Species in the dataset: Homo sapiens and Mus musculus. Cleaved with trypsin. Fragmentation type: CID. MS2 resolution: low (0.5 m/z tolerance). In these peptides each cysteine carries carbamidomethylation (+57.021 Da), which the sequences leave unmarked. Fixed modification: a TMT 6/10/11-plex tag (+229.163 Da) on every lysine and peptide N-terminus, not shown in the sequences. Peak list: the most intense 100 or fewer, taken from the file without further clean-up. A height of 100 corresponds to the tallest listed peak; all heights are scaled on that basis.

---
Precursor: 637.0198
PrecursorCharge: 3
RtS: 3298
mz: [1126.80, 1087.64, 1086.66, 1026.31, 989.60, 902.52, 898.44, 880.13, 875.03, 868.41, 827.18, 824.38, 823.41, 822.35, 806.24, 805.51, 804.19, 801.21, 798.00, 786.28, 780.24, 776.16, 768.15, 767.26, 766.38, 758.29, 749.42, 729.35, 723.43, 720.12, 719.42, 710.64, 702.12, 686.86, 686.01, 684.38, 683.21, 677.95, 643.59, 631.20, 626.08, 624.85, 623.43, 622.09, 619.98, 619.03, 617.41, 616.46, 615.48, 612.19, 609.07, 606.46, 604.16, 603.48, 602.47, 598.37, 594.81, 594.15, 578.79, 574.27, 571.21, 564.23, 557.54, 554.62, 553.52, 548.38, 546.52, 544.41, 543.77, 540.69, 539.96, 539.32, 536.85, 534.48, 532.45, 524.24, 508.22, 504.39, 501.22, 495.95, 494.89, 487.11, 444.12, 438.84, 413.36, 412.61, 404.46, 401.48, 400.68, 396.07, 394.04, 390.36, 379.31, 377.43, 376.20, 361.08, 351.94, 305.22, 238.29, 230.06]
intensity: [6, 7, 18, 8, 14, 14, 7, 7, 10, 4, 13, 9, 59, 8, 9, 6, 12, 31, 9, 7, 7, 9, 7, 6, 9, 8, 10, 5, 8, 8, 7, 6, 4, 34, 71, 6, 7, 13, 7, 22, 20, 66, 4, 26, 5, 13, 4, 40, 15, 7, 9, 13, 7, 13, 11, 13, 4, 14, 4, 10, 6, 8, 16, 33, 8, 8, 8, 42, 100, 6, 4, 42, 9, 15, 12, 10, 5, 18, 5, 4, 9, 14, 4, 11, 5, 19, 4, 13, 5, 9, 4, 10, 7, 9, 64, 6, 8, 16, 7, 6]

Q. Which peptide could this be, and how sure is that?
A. EIHLTPSTDFYK - 99%

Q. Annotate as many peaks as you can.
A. {"376.20": "y_1", "539.32": "y_2", "801.21": "y_4", "401.48": "y_4^2+", "902.52": "y_5", "1086.66": "y_7", "543.77": "y_7^2+", "594.15": "y_8^2+", "719.42": "y_10^2+", "776.16": "y_11^2+", "305.22": "b_3^2+", "823.41": "b_5", "504.39": "b_7^2+", "554.62": "b_8^2+", "686.01": "b_10^2+", "805.51": "b_5-18", "603.48": "b_9-18^2+", "989.60": "y_6 or b_7-18", "631.20": "precursor-18^3+", "824.38": "b_5 13C", "1087.64": "y_7 13C"}

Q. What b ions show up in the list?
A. b3, b5, b7, b8 and b10.